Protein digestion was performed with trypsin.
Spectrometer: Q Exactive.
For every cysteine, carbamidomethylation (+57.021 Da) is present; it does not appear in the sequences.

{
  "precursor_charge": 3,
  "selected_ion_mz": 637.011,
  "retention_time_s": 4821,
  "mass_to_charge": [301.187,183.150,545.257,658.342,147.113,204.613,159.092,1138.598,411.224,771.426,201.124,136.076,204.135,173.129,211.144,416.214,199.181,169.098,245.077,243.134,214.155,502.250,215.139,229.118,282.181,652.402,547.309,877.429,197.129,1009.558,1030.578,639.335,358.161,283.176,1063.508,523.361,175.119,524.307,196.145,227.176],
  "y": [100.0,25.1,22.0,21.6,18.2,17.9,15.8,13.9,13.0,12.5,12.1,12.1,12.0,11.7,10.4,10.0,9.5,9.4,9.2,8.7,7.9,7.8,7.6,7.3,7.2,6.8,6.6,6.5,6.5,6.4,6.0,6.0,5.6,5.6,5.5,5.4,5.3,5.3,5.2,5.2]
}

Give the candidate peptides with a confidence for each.
KLPALELDEELIEDPGK
Posterior probability: 99%

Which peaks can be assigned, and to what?
- y1, 147.113
- internal PA, 169.098
- internal LP-CO, 183.150
- b4-NH3^2+, 197.129
- internal LI-CO, 199.181
- internal LD-CO, 201.124
- y2, 204.135
- internal LP, 211.144
- internal LE-CO, 215.139
- internal LI, 227.176
- internal LD, 229.118
- internal LE, 243.134
- internal DE, 245.077
- internal LPA, 282.181
- y3-H2O, 283.176
- y3, 301.187
- internal ELD, 358.161
- internal PALE, 411.224
- y4, 416.214
- b5, 523.361
- internal PALEL, 524.307
- y5, 545.257
- internal PALELD, 639.335
- b6, 652.402
- y6, 658.342
- y7, 771.426
- b9, 1009.558
- b10, 1138.598

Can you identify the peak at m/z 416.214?
Ion y4 is the peak at m/z 416.214: the last 4 residues (DPGK), charge 1+.

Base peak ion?
The peak at m/z 301.187 comes from y3, that is, the last 3 residues (PGK), charge 1+.

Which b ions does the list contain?
b5, b6, b9 and b10.

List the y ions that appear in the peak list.
y1, y2, y3, y4, y5, y6 and y7.